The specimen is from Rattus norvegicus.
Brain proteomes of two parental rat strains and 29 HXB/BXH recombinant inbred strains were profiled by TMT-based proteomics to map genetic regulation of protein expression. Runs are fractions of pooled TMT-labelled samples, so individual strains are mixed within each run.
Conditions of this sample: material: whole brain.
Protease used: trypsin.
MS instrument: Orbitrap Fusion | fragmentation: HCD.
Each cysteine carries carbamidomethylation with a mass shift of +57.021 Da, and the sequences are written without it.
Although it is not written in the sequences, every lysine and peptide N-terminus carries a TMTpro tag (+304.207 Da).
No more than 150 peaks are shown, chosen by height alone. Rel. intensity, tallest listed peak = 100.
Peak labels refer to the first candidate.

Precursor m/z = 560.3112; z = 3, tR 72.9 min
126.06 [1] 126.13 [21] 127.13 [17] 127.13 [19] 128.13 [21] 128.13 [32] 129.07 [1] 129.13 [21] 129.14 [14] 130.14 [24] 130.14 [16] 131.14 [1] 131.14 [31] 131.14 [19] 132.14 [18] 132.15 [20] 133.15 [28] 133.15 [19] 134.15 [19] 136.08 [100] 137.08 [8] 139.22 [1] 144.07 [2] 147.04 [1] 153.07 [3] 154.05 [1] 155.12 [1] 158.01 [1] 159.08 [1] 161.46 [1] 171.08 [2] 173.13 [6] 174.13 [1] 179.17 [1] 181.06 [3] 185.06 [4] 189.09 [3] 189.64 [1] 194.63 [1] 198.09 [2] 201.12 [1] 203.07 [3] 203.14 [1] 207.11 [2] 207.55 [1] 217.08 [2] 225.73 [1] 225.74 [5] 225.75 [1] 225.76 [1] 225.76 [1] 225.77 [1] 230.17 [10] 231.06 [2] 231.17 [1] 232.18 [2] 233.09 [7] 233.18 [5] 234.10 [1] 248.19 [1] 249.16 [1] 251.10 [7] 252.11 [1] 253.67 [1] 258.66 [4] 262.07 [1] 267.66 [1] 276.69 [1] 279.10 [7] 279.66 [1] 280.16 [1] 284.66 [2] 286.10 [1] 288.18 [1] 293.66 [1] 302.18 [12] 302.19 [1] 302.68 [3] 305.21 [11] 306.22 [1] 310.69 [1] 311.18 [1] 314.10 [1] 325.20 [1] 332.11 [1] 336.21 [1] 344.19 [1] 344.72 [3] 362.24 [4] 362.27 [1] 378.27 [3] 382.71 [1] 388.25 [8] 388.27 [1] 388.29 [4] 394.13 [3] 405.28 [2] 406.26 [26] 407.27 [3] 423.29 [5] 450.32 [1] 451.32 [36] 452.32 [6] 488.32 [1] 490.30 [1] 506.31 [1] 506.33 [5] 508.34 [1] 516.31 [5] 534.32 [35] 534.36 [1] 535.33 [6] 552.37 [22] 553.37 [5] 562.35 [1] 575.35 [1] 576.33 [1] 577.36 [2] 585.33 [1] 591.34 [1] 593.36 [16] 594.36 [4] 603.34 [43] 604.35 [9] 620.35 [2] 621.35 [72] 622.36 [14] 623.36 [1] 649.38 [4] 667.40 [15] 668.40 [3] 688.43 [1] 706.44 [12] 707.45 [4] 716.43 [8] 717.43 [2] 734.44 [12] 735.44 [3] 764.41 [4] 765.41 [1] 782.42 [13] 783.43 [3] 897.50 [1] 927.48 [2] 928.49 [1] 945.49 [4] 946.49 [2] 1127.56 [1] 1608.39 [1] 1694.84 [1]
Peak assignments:
y1 451.32
y2 552.37
y2++ 276.69
y3 667.40
y4 782.42
y5 945.49
b1 406.26
b2 534.32
b3 621.35
b4 734.44
b5 897.50
b7 1127.56
y2-H2O 534.36
y3-H2O 649.38
y3-H2O++ 325.20
y4-H2O 764.41
y4-H2O++ 382.71
y5-H2O 927.48
b2-H2O 516.31
b3-H2O 603.34
b4-H2O 716.43
a1 378.27
a2 506.33
a3 593.36
a4 706.44
internal SI-CO 173.13
internal DT-CO 189.09
internal SI 201.12
internal DD-CO 203.07
internal DT 217.08
internal DD 231.06
internal YD-CO 251.10
internal YD 279.10
internal DDT-H2O 314.10
internal DDT 332.11
internal YDD 394.13
immonium Y 136.08
tag ion 305.21
reporter ion 126.13
reporter ion 127.13
reporter ion 127.13
reporter ion 128.13
reporter ion 128.13
reporter ion 129.13
reporter ion 129.14
reporter ion 130.14
reporter ion 130.14
reporter ion 131.14
reporter ion 131.14
reporter ion 131.14
reporter ion 132.14
reporter ion 132.15
reporter ion 133.15
reporter ion 133.15
reporter ion 134.15
immonium Y isotope 137.08
internal SI-CO isotope 174.13
internal YD-CO isotope 252.11
tag ion isotope 306.22
b1 isotope 407.27
y1 isotope 452.32
b2 isotope 535.33
y2 isotope 553.37
a3 isotope 594.36
b3-H2O isotope 604.35
b3 isotope 622.36
b3 2nd isotope 623.36
y3 isotope 668.40
a4 isotope 707.45
b4-H2O isotope 717.43
b4 isotope 735.44
y4-H2O isotope 765.41
y4 isotope 783.43
y5 isotope 946.49
ID: TQSIYDDTK, 99%
Mods: only the fixed ones; Explained intensity: 87%; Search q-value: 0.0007